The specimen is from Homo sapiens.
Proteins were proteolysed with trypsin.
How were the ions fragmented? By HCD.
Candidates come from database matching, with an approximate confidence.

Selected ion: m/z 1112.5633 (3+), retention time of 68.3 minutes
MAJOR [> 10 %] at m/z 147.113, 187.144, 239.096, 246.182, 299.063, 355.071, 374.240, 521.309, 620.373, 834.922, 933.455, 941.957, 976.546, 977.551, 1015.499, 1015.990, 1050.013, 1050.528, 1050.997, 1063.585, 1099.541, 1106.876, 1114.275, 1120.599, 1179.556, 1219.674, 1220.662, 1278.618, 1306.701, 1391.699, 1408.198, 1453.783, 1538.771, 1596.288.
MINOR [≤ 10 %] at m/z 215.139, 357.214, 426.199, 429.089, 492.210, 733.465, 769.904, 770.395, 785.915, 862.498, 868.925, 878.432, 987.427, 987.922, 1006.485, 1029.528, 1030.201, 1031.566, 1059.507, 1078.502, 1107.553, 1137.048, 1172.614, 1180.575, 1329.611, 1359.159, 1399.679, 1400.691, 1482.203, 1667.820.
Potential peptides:
  GAESVTEEKFTVLFESQFSVGSNELVFQVK	99%
Chemical formula: C151H231N35O50
Mass error: +2.1 ppm
Source protein: Signal transducer and activator of transcription 5A (STAT5A, P42229)
Position in protein: 431-460
Species: Homo sapiens
Measured neutral mass: 3334.668 Da
Fragment assignments:
147.113,y1+
246.182,y2+
357.214,y3-NH3+
374.240,y3+
426.199,b5-H2O+
492.210,FESQ internal
521.309,y4+
620.373,y5+
733.465,y6+
769.904,b14++
834.922,y15++
862.498,y7+
868.925,b16-H2O++
933.455,b17-NH3++
941.957,b17++
976.546,y8+
977.551,y8+ 13C
1006.485,b18-H2O++
1015.499,b18++
1029.528,y18++
1050.013,b19-H2O++
1063.585,y9+
1078.502,b10+
1099.541,b20-H2O++
1106.876,p-NH3+++
1120.599,y10+
1137.048,b21++
1179.556,b11+
1180.575,b22++
1219.674,y11+
1278.618,b12+
1306.701,y12+
1391.699,b13+
1399.679,b26-NH3++
1408.198,b26++
1453.783,y13+
1538.771,b14+
1667.820,b15+